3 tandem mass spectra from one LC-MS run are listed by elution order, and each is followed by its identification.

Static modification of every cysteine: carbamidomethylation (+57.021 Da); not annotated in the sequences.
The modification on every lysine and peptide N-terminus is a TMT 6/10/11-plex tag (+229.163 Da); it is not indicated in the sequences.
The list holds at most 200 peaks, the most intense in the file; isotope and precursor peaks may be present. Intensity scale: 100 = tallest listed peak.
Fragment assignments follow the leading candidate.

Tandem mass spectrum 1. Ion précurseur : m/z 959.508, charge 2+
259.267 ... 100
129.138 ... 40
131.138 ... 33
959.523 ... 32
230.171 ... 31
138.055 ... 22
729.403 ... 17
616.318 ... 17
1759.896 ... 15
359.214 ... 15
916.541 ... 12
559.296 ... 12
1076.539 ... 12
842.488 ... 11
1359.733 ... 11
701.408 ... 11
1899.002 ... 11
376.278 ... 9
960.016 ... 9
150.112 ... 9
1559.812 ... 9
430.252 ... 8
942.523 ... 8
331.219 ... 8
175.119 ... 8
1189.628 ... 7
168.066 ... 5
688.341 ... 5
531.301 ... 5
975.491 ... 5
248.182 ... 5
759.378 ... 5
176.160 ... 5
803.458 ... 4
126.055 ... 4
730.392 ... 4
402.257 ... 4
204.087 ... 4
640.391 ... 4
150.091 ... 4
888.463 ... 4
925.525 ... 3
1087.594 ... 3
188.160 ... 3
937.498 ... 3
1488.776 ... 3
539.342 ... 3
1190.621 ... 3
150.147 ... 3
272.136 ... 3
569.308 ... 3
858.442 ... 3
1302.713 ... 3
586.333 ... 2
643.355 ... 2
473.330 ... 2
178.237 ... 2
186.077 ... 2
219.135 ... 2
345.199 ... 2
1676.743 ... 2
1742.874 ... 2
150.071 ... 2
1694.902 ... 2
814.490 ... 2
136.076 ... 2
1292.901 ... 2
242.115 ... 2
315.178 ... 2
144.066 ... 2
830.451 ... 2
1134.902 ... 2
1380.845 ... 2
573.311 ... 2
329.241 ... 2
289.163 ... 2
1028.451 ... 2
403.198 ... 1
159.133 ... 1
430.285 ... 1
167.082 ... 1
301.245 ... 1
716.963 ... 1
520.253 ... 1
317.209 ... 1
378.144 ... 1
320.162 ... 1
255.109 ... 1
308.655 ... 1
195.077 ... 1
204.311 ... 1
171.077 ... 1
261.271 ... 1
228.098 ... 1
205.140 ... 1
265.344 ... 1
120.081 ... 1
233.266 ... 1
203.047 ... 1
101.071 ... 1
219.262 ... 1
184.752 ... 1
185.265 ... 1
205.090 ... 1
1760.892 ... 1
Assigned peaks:
- y1 +R, 175.119
- y2 +N, 289.163
- y5 +PSI, 586.333
- y6 +G, 643.355
- y7 +S, 730.392
- y9 +GT, 888.463
- y10 +S, 975.491
- y11 +T, 1076.539
- y12 +L, 1189.628
- y13 +L, 1302.713
- y14 +G, 1359.733
- y15 +E, 1488.776
- y16 +A, 1559.812
- b1 +E, 359.214
- b2 +A, 430.252
- b3 +E, 559.296
- b4 +G, 616.318
- b5 +L, 729.403
- b6 +L, 842.488
- b9 +TSG, 1087.594
- y2-NH3, 272.136
- y5-NH3, 569.308
- b7-H2O, 925.525
- a1, 331.219
- a2, 402.257
- a3, 531.301
- a5, 701.408
- a6, 814.490
- int(SGP), 242.115
- cleaved tag, 230.171
- tag reporter, 129.138
- tag reporter, 131.138
- y12 iso1, 1190.621
Best candidate: EAEGLLTSGTSGPSINR (confidence 0.99)
Elemental formula: C77[13C]4H137N22[15N]O30
Calculated monoisotopic mass: 1917.0006 Da
From protein: Probable 2-ketogluconate reductase (yvcT, O32264)
Order not shown by the fragments: P13-I15

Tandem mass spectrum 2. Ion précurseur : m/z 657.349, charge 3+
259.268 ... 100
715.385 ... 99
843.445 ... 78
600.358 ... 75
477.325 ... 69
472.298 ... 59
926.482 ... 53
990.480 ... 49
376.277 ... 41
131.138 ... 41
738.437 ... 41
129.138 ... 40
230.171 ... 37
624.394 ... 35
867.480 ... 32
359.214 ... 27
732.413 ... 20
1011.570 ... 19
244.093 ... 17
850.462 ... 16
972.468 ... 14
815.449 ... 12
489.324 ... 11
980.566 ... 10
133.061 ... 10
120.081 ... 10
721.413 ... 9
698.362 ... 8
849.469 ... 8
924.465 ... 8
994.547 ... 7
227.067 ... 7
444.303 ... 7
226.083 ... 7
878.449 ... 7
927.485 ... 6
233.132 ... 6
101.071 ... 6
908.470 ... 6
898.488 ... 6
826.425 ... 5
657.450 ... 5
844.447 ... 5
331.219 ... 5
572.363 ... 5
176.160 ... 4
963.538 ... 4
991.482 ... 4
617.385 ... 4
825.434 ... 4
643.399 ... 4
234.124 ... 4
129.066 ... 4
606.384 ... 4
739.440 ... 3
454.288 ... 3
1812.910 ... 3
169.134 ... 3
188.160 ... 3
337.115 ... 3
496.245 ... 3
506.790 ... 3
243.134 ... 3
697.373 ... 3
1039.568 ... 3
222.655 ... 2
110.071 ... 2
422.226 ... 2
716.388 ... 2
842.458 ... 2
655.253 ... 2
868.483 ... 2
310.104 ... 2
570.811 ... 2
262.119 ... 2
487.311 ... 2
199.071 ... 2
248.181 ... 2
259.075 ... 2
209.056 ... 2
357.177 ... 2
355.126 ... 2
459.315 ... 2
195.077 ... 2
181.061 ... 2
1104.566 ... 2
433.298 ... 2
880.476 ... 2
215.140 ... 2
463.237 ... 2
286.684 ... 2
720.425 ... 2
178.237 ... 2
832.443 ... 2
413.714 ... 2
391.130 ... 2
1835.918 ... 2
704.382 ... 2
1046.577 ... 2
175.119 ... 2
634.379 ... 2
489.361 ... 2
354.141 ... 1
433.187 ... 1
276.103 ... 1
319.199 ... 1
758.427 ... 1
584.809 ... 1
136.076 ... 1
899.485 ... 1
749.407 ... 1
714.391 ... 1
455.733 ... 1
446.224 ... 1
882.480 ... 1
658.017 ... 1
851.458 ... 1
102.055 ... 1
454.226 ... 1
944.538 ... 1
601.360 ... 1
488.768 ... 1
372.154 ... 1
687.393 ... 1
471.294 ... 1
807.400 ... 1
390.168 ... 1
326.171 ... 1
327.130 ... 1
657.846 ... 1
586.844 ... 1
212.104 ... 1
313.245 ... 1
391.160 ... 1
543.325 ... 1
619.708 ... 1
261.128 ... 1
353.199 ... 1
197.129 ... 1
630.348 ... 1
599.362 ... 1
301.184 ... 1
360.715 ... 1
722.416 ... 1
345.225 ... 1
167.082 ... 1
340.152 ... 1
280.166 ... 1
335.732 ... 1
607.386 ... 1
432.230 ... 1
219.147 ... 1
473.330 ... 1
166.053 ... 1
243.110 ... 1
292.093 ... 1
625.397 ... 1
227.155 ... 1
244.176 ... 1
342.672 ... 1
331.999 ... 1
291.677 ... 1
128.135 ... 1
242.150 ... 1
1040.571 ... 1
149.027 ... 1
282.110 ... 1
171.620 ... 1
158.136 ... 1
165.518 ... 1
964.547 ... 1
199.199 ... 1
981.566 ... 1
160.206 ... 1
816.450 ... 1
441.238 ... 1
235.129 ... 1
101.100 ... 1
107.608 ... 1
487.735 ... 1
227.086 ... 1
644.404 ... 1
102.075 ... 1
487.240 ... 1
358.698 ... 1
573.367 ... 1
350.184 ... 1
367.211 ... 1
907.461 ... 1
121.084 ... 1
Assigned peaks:
- y1 +K, 376.277
- y2 +T, 477.325
- y3 +F, 624.394
- y4 +N, 738.437
- y5 +E, 867.480
- y6 +I, 980.566
- b1 +E, 359.214
- b2 +I, 472.298
- b3 +Q, 600.358
- b4 +D, 715.385
- b5 +Q, 843.445
- b6 +M(+15.99), 990.480
- y2-H2O, 459.315
- y3-H2O, 606.384
- y4-H2O, 720.425
- y4-NH3, 721.413
- y4-H2O 2+, 360.715
- y5-H2O, 849.469
- y5-NH3, 850.462
- y6-NH3, 963.538
- b2-H2O, 454.288
- b4-H2O, 697.373
- b4-NH3, 698.362
- b5-H2O, 825.434
- b5-NH3, 826.425
- b6-CH4SO, 926.482
- b6-H2O, 972.468
- b7-CH4SO, 1039.568
- a1, 331.219
- a2, 444.303
- a3, 572.363
- a4, 687.393
- a5, 815.449
- int(IE-CO), 215.140
- int(M(+15.99)I-CO), 233.132
- int(NF-CO), 234.124
- int(IQ), 242.150
- int(IE), 243.134
- int(QD), 244.093
- int(M(+15.99)I), 261.128
- int(NF), 262.119
- int(QM(+15.99)), 276.103
- int(IQD), 357.177
- int(QDQ), 372.154
- int(M(+15.99)IE), 390.168
- int(DQM(+15.99)), 391.130
- int(ENF), 391.160
- immonium Q, 101.071
- immonium E, 102.055
- immonium F, 120.081
- cleaved tag, 230.171
- tag reporter, 128.135
- tag reporter, 129.138
- tag reporter, 131.138
- immonium Q iso1, 102.075
- immonium F iso1, 121.084
- int(NF-CO) iso1, 235.129
- a3 iso1, 573.367
- b3 iso1, 601.360
- y3-H2O iso1, 607.386
- y3 iso1, 625.397
- b4 iso1, 716.388
- y4-NH3 iso1, 722.416
- y4 iso1, 739.440
- a5 iso1, 816.450
- b5 iso1, 844.447
- y5-NH3 iso1, 851.458
- y5 iso1, 868.483
- b6-CH4SO iso1, 927.485
- y6-NH3 iso1, 964.547
- y6 iso1, 981.566
- b6 iso1, 991.482
- b7-CH4SO iso1, 1040.571
Best candidate: EIQDQM(+15.99)IENFTK (confidence 0.99)
Elemental formula: C80[13C]8H142N18[15N]2O28S
Calculated monoisotopic mass: 1969.0232 Da
From protein: Catalase X (katX, P94377)
Order not shown by the fragments: none

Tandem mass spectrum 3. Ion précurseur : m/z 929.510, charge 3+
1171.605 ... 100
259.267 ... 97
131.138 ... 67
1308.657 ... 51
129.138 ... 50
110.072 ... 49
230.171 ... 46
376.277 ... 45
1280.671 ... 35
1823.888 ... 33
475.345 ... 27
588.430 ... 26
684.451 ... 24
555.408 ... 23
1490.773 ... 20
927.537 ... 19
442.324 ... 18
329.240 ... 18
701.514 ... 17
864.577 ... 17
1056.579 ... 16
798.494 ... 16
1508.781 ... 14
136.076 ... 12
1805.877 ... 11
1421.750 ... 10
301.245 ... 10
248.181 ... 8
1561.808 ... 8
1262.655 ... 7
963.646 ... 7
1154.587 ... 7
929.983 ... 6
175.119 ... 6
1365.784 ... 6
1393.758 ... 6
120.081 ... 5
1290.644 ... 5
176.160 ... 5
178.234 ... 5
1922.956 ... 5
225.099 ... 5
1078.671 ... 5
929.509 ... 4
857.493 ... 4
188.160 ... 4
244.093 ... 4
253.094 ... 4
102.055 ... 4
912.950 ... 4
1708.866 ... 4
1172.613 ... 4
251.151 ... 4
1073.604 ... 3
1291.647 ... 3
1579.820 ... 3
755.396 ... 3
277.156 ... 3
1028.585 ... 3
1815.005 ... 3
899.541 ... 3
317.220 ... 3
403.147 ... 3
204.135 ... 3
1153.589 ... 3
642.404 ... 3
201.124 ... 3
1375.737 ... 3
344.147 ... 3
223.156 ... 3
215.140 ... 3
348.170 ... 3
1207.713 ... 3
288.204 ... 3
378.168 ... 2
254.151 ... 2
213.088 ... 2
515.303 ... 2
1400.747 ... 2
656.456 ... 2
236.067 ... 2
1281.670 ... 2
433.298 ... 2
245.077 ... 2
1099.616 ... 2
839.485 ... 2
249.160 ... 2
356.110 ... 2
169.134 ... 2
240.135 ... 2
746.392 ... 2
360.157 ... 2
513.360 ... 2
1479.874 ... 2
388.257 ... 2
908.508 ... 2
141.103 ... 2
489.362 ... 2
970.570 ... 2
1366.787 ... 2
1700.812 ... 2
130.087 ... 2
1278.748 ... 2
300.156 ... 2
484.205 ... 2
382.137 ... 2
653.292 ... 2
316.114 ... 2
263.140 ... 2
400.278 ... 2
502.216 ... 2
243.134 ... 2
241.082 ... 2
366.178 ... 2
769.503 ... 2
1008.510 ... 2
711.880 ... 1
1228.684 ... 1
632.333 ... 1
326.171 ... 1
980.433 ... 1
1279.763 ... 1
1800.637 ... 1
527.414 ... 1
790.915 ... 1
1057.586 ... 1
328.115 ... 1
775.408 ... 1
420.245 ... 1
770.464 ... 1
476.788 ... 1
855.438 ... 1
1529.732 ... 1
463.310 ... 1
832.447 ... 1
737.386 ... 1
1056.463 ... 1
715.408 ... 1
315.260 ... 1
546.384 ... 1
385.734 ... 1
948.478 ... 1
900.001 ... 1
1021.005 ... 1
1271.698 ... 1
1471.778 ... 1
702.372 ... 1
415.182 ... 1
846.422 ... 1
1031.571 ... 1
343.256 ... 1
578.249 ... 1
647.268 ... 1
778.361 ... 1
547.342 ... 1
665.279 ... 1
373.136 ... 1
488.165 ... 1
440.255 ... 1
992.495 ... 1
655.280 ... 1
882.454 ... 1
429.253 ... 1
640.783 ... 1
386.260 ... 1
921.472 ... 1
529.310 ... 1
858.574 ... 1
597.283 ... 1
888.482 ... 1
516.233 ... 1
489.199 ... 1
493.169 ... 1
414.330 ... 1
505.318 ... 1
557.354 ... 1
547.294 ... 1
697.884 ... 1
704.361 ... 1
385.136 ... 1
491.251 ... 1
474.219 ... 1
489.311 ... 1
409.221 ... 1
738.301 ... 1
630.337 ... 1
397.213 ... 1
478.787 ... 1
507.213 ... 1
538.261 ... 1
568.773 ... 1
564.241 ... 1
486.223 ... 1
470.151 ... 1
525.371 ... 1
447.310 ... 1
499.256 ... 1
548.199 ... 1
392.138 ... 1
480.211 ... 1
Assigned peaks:
- y1 +K, 376.277
- y2 +V, 475.345
- y3 +L, 588.430
- y4 +L, 701.514
- y5 +Y, 864.577
- y6 +V, 963.646
- y7 +D, 1078.671
- y8 +E, 1207.713
- y9 +A, 1278.748
- y10 +S, 1365.784
- b1 +V, 329.240
- b2 +L, 442.324
- b3 +L, 555.408
- b4 +E, 684.451
- b5 +N, 798.494
- b6 +E, 927.537
- b7 +E, 1056.579
- b8 +D, 1171.605
- b9 +H, 1308.657
- b10 +L, 1421.750
- b11 +S, 1508.781
- b12 +A, 1579.820
- b13 +E, 1708.866
- b14 +D, 1823.888
- b15 +V, 1922.956
- b8-H2O, 1153.589
- b8-NH3, 1154.587
- b9-H2O, 1290.644
- b10-H2O 2+, 702.372
- b11-H2O, 1490.773
- b12-H2O, 1561.808
- b13-NH3 2+, 846.422
- b14-H2O, 1805.877
- a1, 301.245
- a2, 414.330
- a3, 527.414
- a4, 656.456
- a6, 899.541
- a7, 1028.585
- a9, 1280.671
- a10, 1393.758
- precursor 3+, 929.509
- int(LS), 201.124
- int(LE-CO), 215.140
- int(HL-CO), 223.156
- int(DH-CO), 225.099
- int(LE), 243.134
- int(EN), 244.093
- int(ED), 245.077
- int(YL-CO), 249.160
- int(HL), 251.151
- int(DH), 253.094
- int(VY), 263.140
- int(YL), 277.156
- int(AED), 316.114
- int(EDV), 344.147
- int(DHL), 366.178
- int(ENE), 373.136
- int(DVY), 378.168
- int(EDH), 382.137
- int(SAED), 403.147
- int(HLSA), 409.221
- int(AEDV), 415.182
- int(LENE), 486.223
- int(NEED), 488.165
- int(VYLL), 489.311
- int(DVYL), 491.251
- int(EDVY), 507.213
- immonium E, 102.055
- immonium H, 110.072
- immonium Y, 136.076
- cleaved tag, 230.171
- tag reporter, 129.138
- tag reporter, 131.138
- b7 iso1, 1057.586
- b8 iso1, 1172.613
- y9 iso1, 1279.763
- a9 iso1, 1281.670
- b9-H2O iso1, 1291.647
- y10 iso1, 1366.787
Best candidate: VLLENEEDHLSAEDVYLLVK (confidence 0.99)
Elemental formula: C120[13C]8H206N26[15N]2O40
Calculated monoisotopic mass: 2785.5155 Da
From protein: Ferric uptake regulation protein (fur, P54574)
Order not shown by the fragments: none

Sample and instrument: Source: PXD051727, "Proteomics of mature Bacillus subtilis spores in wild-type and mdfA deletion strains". Species of origin: Bacillus subtilis PY79. The peptides come from proteins digested with trypsin. Which instrument? Orbitrap Fusion.